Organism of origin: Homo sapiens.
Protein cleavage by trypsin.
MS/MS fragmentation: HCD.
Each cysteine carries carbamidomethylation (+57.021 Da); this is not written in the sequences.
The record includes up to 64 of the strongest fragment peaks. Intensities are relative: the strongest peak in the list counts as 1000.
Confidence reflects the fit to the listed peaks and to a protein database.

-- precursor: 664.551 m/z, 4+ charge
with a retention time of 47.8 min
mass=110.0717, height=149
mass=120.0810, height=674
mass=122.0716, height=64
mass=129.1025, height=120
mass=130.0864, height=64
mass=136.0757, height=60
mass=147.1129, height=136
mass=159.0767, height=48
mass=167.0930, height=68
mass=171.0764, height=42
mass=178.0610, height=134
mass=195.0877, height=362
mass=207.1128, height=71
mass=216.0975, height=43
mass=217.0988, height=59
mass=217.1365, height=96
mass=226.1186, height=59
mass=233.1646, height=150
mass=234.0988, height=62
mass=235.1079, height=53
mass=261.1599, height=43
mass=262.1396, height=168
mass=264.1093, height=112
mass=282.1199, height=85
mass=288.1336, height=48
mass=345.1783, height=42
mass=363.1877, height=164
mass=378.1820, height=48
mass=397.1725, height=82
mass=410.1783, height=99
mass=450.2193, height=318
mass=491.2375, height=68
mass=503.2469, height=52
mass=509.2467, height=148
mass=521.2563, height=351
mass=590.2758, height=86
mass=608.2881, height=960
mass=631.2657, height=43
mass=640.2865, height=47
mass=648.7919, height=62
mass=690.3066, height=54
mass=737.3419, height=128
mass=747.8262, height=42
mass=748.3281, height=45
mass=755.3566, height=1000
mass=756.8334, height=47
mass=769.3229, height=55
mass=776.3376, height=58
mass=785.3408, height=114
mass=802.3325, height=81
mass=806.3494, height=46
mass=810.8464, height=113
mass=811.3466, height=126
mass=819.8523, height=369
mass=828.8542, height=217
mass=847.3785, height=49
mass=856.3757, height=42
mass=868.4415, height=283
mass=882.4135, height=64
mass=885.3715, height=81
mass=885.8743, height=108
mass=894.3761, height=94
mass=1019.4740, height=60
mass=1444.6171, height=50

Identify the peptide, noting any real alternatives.
GHSGAVMELHYNTDGSMLFSASTDK
Certainty: 0.99

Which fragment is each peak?
755.3566 [y7], 608.2881 [y6], 120.0810 [imm(F)], 819.8523 [b16-H2O²⁺], 195.0877 [b2], 521.2563 [y5], 450.2193 [y4], 868.4415 [y8], 828.8542 [b16²⁺], 262.1396 [y2], 363.1877 [y3], 233.1646 [int LF-CO], 110.0717 [imm(H)], 509.2467 [b6], 147.1129 [y1], 129.1025 [y1-H2O], 785.3408 [b15²⁺], 264.1093 [b3-H2O], 885.8743 [b17-H2O²⁺ M+1], 410.1783 [b5], 894.3761 [b17²⁺], 590.2758 [y6-H2O], 282.1199 [b3], 885.3715 [b17-H2O²⁺], 207.1128 [int FS-CO], 167.0930 [a2], 491.2375 [b6-H2O], 130.0864 [y1-NH3], 882.4135 [b9], 648.7919 [b12²⁺], 136.0757 [imm(Y)], 1019.4740 [b10], 217.0988 [y4-NH3²⁺], 776.3376 [b15-H2O²⁺], 769.3229 [b8], 690.3066 [b13-H2O²⁺], 235.1079 [int FS], 503.2469 [y5-H2O], 159.0767 [int SA], 378.1820 [y7²⁺], 640.2865 [b7], 756.8334 [b14²⁺], 748.3281 [b14-H2O²⁺ M+1], 216.0975 [int NT], 261.1599 [int LF], 747.8262 [b14-H2O²⁺], 345.1783 [y3-H2O]

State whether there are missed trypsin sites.
None.